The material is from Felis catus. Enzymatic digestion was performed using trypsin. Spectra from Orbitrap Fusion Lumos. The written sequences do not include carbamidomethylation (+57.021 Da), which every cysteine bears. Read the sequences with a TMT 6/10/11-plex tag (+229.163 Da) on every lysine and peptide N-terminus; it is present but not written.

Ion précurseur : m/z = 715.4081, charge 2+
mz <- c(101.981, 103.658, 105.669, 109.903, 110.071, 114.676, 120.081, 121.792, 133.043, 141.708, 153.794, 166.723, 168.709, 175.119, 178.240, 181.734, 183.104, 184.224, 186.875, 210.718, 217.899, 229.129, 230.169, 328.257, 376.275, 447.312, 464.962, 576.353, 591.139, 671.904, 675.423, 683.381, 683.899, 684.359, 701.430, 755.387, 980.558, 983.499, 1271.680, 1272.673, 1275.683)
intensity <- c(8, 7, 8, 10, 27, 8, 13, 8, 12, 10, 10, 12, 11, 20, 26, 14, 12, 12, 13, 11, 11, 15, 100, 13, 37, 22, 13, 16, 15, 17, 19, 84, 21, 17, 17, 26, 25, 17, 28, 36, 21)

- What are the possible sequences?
  1. GYYAAVEAK - 0.99

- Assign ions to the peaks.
  376.275	y1
447.312	y2
576.353	y3
675.423	y4
980.558	y7
684.359	b4
755.387	b5
983.499	b7
230.169	cleaved tag

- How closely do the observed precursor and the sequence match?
  Theory gives m/z 715.4082; the error is then -0.1 ppm.

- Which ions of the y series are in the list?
  y1, y2, y3, y4 and y7.